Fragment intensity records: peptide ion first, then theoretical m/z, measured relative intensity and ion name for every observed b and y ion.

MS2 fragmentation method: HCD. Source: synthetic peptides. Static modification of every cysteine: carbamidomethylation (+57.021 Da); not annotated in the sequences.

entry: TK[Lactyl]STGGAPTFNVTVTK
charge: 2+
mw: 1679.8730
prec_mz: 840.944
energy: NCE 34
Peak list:
• 302.171 — 100 (b2);
• 1006.557 — 97 (y9);
• 1379.717 — 62 (y14);
• 389.203 — 45 (b3);
• 448.277 — 38 (y4);
• 1191.637 — 36 (y12);
• 248.160 — 27 (y2);
• 1292.684 — 24 (y13);
• 661.388 — 19 (y6);
• 1134.615 — 19 (y11);
• 547.345 — 13 (y5);
• 1077.594 — 12 (y10);
• 147.113 — 12 (y1);
• 347.229 — 11 (y3);
• 808.456 — 10 (y7);
• 503.782 — 7 (y9++);
• 675.331 — 5 (b7);
• 909.504 — 4 (y8);
• 1233.611 — 3 (b12);
• 490.251 — 2 (b4);
• 617.309 — 1 (b12++)

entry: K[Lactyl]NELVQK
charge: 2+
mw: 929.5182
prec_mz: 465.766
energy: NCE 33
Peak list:
• 147.113 — 100 (y1);
• 315.166 — 95 (b2);
• 374.240 — 94 (y3);
• 487.324 — 87 (y4);
• 275.171 — 6 (y2)

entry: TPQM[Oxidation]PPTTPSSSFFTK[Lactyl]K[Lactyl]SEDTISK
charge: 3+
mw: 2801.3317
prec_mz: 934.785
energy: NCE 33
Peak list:
• 234.145 — 100 (y2);
• 870.403 — 95 (b8);
• 979.494 — 89 (y8);
• 779.378 — 86 (y7);
• 147.113 — 65 (y1);
• 1280.658 — 56 (y10);
• 1179.610 — 47 (y9);
• 474.202 — 42 (b4);
• 692.346 — 41 (y6);
• 448.277 — 39 (y4);
• 563.304 — 34 (y5);
• 347.229 — 32 (y3);
• 199.108 — 28 (b2);
• 769.355 — 27 (b7);
• 1228.551 — 20 (b12);
• 1228.562 — 20 (b21++)

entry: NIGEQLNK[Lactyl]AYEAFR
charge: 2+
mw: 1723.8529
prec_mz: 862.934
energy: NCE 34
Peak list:
• 1070.526 — 100 (y8);
• 1497.733 — 91 (y12);
• 1183.611 — 70 (y9);
• 756.367 — 65 (y6);
• 228.134 — 56 (b2);
• 1311.669 — 50 (y10);
• 175.119 — 46 (y1);
• 956.484 — 46 (y7);
• 685.330 — 45 (y5);
• 393.224 — 35 (y3);
• 522.267 — 26 (y4);
• 1440.712 — 19 (y11);
• 322.187 — 17 (y2);
• 285.156 — 14 (b3);
• 414.198 — 10 (b4)

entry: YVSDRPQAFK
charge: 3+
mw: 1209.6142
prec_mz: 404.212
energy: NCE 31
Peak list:
• 474.749 — 100 (y8++);
• 524.283 — 40 (y9++);
• 147.113 — 24 (y1);
• 373.719 — 10 (y6++);
• 294.181 — 9 (y2);
• 263.139 — 8 (b2);
• 365.218 — 6 (y3);
• 590.330 — 5 (y5);
• 431.233 — 4 (y7++);
• 350.171 — 3 (b3);
• 948.490 — 2 (y8);
• 746.431 — 2 (y6);
• 861.458 — 1 (y7);
• 183.113 — 1 (y3++);
• 359.680 — 1 (b6++);
• 917.448 — 1 (b8)

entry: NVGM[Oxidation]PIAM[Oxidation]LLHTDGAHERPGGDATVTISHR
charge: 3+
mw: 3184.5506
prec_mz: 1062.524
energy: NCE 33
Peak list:
• 880.943 — 100 (y17++);
• 1057.510 — 86 (y20++);
• 214.119 — 71 (b2);
• 271.140 — 62 (b3);
• 884.495 — 62 (y8);
• 988.980 — 50 (y19++);
• 175.119 — 48 (y1);
• 1114.052 — 48 (y21++);
• 418.175 — 36 (b4);
• 1170.594 — 31 (y22++);
• 1210.617 — 24 (y12);
• 1384.698 — 22 (y26++);
• 938.456 — 18 (y18++);
• 683.863 — 16 (y13++);
• 1279.630 — 12 (y24++);
• 1244.111 — 11 (y23++)

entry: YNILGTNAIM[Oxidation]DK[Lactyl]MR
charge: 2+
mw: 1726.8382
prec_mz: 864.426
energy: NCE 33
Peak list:
• 278.114 — 100 (b2);
• 1224.571 — 35 (y10);
• 391.198 — 22 (b3);
• 1337.655 — 15 (y11);
• 175.119 — 14 (y1);
• 506.276 — 12 (y3);
• 1066.502 — 10 (y8);
• 768.338 — 9 (y5);
• 881.422 — 8 (y6);
• 952.459 — 8 (y7);
• 1167.550 — 7 (y9);
• 621.302 — 6 (y4);
• 306.159 — 3 (y2);
• 1450.739 — 2 (y12);
• 662.351 — 1 (b6)